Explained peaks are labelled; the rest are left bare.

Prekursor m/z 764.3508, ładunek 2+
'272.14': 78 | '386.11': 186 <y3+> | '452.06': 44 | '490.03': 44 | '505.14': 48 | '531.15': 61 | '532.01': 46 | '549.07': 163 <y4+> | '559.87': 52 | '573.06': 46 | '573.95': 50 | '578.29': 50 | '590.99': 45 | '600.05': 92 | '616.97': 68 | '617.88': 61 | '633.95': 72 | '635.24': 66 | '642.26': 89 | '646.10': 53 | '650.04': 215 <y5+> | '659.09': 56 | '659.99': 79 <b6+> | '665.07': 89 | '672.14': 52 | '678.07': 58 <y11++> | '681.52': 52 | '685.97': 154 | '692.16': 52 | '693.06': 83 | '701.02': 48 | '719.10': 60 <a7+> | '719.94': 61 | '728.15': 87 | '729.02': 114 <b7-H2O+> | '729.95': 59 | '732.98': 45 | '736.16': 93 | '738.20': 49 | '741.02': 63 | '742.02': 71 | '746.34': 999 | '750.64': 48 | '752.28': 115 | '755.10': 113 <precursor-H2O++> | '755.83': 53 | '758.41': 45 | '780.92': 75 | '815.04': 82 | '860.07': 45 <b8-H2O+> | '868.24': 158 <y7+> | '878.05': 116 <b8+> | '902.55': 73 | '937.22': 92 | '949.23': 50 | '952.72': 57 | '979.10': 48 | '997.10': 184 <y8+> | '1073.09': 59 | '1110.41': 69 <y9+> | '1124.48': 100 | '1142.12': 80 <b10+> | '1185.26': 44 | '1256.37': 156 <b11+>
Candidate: ATNMLESMTYNPR [99%]
Theoretical neutral mass: 1526.6857 Da
Error: +0.8 ppm
Intensity explained: 30%
Cleavages seen: 8 of 12

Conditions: Protease for the digest: trypsin. For these measurements the instrument was Orbitrap Fusion Lumos and fragmentation was done by CID. Fragment tolerance: 0.5 m/z.